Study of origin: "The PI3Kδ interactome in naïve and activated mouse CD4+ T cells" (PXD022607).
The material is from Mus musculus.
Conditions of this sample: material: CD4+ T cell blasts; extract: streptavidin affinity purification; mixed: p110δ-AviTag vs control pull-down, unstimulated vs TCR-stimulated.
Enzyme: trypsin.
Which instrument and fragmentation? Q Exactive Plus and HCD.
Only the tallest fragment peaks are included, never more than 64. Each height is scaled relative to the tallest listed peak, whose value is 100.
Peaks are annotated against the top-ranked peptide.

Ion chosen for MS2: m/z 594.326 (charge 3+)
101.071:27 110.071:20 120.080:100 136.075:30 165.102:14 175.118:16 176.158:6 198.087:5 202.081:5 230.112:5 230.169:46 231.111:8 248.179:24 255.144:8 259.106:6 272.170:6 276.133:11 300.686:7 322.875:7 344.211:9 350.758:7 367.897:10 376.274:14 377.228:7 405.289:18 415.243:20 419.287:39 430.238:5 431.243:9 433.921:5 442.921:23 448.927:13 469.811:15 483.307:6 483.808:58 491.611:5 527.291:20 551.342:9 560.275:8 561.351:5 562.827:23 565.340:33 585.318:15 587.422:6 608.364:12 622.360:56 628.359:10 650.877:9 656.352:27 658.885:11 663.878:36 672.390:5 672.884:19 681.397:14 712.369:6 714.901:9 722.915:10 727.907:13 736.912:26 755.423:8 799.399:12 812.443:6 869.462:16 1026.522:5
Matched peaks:
175.118 y1 +R
272.170 y2 +P
430.238 y4 +GT
527.291 y5 +P
712.369 y7 +NA
799.399 y8 +S
1026.522 y11 +GGL
344.211 b1 +(+229.16)-N
431.243 b2 +S
585.318 b4 +PG
656.352 b5 +A
755.423 b6 +V
812.443 b7 +G
869.462 b8 +G
255.144 y2-NH3
628.359 a5
230.169 intact tag
Possible identities:
- (+229.16)-NSPGAVGGLSNAPGTPR [highly likely]
Molecular formula: C72[13C]4H126N23[15N]O25
Theoretical neutral mass: 1779.9430 Da
Bonds covered: 13 of 16
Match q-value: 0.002
Measured neutral mass: 1779.956 Da